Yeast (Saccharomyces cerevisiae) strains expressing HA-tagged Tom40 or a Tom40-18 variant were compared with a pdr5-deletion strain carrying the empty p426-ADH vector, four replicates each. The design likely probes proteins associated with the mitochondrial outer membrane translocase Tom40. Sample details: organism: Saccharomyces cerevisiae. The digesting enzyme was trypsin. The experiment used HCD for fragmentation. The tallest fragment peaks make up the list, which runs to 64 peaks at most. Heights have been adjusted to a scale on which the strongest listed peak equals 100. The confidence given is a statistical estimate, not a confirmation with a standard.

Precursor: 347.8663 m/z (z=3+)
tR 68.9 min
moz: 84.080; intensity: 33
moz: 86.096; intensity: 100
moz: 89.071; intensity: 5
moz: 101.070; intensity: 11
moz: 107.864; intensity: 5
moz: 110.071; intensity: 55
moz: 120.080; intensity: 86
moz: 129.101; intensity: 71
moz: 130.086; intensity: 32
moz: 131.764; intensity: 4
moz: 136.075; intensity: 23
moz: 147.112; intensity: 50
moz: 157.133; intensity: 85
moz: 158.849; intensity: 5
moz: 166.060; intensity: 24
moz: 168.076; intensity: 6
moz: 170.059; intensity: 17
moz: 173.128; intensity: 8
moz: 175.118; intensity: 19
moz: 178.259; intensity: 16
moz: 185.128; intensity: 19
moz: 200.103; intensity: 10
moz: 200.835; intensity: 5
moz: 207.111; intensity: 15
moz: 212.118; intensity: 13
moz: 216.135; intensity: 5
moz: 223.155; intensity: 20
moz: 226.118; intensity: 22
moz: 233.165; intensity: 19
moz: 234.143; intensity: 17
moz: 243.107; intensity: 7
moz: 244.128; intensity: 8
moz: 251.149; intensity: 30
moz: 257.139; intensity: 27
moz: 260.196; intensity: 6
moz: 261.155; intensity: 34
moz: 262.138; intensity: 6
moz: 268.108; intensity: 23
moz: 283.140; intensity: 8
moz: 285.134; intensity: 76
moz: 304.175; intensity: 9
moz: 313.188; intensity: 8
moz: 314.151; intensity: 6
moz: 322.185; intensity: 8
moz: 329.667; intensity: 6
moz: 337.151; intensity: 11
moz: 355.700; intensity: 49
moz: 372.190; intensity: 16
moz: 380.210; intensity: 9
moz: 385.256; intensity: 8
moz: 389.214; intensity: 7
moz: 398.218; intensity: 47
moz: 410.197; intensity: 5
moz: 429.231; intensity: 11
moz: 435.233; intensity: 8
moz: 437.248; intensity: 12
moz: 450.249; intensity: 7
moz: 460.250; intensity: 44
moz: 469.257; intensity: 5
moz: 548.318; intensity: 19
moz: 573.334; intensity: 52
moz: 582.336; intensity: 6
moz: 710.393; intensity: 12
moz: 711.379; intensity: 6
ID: ALFHLAQNK
ID confidence: secure, 99%
Not ruled out: none found
Modified residues: none | Chemical formula: C48H76N14O12 | Error: +0.3 ppm | Matched intensity: 73% | Order not fixed by the main ion series: A1-L2
Ions assigned:
84.08  K-NH3 immonium
86.10  L/I immonium
101.07  Q immonium
110.07  H immonium
120.08  F immonium
129.10  y1-H2O
130.09  y1-NH3
147.11  y1
157.13  a2
185.13  b2
200.10  AQ internal
223.16  HL-CO internal
243.11  QN internal
244.13  y2-NH3
251.15  HL internal
257.14  FH-CO internal
261.16  y2
285.13  FH internal
313.19  LAQ internal
322.19  HLA internal
355.70  y6^2
372.19  y3-NH3
389.21  y3
398.22  LFH internal
429.23  y7^2
460.25  y4
469.26  b4
573.33  y5
582.34  b5
710.39  y6